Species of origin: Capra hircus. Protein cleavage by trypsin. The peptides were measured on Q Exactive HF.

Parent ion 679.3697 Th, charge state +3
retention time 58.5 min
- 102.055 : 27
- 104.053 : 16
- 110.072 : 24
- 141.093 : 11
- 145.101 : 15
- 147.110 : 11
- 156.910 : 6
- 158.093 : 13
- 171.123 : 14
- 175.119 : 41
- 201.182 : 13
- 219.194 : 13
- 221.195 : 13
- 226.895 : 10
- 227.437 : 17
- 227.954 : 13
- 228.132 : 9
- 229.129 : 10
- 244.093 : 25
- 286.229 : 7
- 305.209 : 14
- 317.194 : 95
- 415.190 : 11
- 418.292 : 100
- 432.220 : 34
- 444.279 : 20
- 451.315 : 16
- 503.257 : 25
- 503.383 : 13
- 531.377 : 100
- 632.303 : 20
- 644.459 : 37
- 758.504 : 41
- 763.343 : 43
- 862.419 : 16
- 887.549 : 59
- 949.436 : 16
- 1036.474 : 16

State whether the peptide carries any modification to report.
Modified: yes (an iTRAQ 8-plex tag on the N-terminus and deamidation on N13).

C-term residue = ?
Arginine, R.

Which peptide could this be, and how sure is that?
[iTRAQ8plex]-LIINELSSVMEAN[Deamidated]AAR [0.99]

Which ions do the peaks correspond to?
102.06 is imm. E, 104.05 is imm. M, 158.09 is y1-17, 175.12 is y1, 228.13 is int IN, 229.13 is y2-17, 244.09 is int NE, 317.19 is y3, 415.19 is y4-17, 418.29 is b1, 432.22 is y4, 503.26 is y5, 503.38 is a2, 531.38 is b2, 632.30 is y6, 644.46 is b3, 758.50 is b4, 763.34 is y7, 862.42 is y8, 887.55 is b5, 949.44 is y9, 1036.47 is y10

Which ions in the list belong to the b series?
b1, b2, b3, b4 and b5.

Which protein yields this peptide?
Importin 9 (IPO9, A0A452EQA5), residues 920 to 935; it is shared, with other genes numbering 1.

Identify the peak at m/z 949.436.
At m/z 949.436: y9, corresponding to the last 9 residues (SVMEANAAR), charge 1+.

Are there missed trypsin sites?
None.